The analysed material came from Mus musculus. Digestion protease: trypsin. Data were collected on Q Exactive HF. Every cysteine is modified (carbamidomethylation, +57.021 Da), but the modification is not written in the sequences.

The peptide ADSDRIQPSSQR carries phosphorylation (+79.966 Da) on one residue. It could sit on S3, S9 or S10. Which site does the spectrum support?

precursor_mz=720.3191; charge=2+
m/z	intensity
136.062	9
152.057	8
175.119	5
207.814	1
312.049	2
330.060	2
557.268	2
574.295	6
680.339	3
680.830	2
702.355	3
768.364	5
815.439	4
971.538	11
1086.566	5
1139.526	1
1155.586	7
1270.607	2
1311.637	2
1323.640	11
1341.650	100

The location is S3: ADS[+79.9663]DRIQPSSQR. The modification must be on S3, not on S9, to fit y(5) at 574.295, y(8) at 971.538 and y(9) at 1086.566. Looking at y(5) at 574.295, y(8) at 971.538 and y(9) at 1086.566, the match is with S3, not with S10.

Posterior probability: 99%
Fragment assignments:
971.538	y(8)
1155.586	y(10)-H3PO4
574.295	y(5)
768.364	b(7)-H3PO4
175.119	y(1)
1086.566	y(9)
815.439	y(7)
702.355	y(6)
557.268	y(5)-NH3
1270.607	y(11)-H3PO4